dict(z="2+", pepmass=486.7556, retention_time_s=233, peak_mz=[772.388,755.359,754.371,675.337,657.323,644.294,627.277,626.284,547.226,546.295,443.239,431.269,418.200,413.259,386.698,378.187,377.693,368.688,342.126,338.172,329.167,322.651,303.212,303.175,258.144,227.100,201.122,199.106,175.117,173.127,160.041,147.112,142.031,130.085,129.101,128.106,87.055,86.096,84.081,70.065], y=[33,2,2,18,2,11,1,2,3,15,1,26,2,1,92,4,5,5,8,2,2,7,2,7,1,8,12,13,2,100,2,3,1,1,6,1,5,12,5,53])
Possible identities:
- SLPEDQRK (99%)
Modifications: none | Elemental formula: C40H69N13O15 | Matched intensity: 90% | Cleavages seen: 7 of 7 | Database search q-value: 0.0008 | From protein: Isocitrate dehydrogenase [NADP] (idh, A0A0K2G8E9) | Location: 307-314 | Precursor neutral mass: 971.497 Da
Interpreted peaks:
147.112 y1 +K
303.212 y2 +R
431.269 y3 +Q
546.295 y4 +D
675.337 y5 +E
338.172 y5^2
772.388 y6 +P
386.698 y6^2
443.239 y7^2 +L
201.122 b2 +SL
129.101 y1-H2O
130.085 y1-NH3
413.259 y3-H2O
657.323 y5-H2O
329.167 y5-H2O^2
754.371 y6-H2O
755.359 y6-NH3
377.693 y6-H2O^2
378.187 y6-NH3^2
173.127 a2
199.106 internal-PE-CO
227.100 internal-PE
342.126 internal-PED
626.284 internal-PEDQR
70.065 Imm-P
84.081 Imm-K-NH3
86.096 Imm-L/I

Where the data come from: In terms of species, the sample is from Nitrospira moscoviensis. The sample: run type: fraction series; strain: M-1; genome: NZ_CP011801.1; material: cells; medium: NOB mineral salts medium with nitrite; setting: membrane bioreactor, steady state; extract: soluble protein fraction, high pH reversed-phase fractionated; fraction: high pH fraction 1. Enzyme used for proteolysis: trypsin. Recorded on Q Exactive.